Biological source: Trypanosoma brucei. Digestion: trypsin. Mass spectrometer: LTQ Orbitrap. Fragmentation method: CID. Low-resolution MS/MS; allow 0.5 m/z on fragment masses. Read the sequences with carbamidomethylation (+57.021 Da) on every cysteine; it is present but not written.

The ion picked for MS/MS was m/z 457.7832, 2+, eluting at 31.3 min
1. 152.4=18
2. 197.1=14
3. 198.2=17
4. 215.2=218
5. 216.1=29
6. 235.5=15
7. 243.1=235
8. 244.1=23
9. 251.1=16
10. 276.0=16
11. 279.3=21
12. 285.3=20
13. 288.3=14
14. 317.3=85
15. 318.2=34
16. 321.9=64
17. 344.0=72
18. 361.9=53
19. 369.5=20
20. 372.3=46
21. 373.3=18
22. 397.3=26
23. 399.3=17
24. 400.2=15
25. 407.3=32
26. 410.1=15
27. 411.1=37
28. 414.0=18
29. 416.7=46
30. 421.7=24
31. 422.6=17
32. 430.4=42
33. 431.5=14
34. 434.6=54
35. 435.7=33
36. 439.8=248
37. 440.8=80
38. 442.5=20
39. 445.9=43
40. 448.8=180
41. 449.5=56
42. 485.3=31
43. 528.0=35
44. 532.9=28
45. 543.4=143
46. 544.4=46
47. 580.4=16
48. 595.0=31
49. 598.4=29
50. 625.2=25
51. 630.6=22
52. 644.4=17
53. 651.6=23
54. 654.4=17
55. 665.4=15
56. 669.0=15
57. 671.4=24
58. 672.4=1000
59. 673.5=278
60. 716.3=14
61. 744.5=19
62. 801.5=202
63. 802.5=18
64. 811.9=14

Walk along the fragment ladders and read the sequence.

Precursor record: m/z 457.7832 | charge 2+ | neutral mass 913.552 Da.

The y ions, taken from the C-terminus, build up from water plus a proton (19.018):
y? 317.3: +298.3 = a stretch of undetermined residues
y? 430.4: +113.1 = L/I
y? 543.4: +113.0 = L/I
y? 672.4: +129.0 = E
y? 801.5: +129.1 = E
From the last y ion to the intact peptide (MH+): 113.1 = L/I

Take a proton (1.007) as the start and read the b series from the N-terminus:
b2 243.1: +242.1 = a gap that may be E + L/I, or K/Q + N (this step gives no order)
b3 372.3: +129.2 = E
b4 485.3: +113.0 = L/I
b5 598.4: +113.1 = L/I
Interval from the last b ion to the full peptide (MH+ less H2O): 298.1 = a stretch of undetermined residues

Sequence with mass gaps: LEELL[298.3 Da]. L = Leu or Ile.

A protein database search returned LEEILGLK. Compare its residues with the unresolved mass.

298.3: GLK, 298.200 by calculation
Its calculated mass is 913.548 Da, and the precursor gives 913.552.

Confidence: 98%
Annotated peaks:
215.2  a2
243.1  b2
317.3  y3
372.3  b3
430.4  y4
431.5  y4 13C
448.8  p-H2O++
485.3  b4
543.4  y5
544.4  y5 13C
598.4  b5
672.4  y6
673.5  y6 13C
801.5  y7
802.5  y7 13C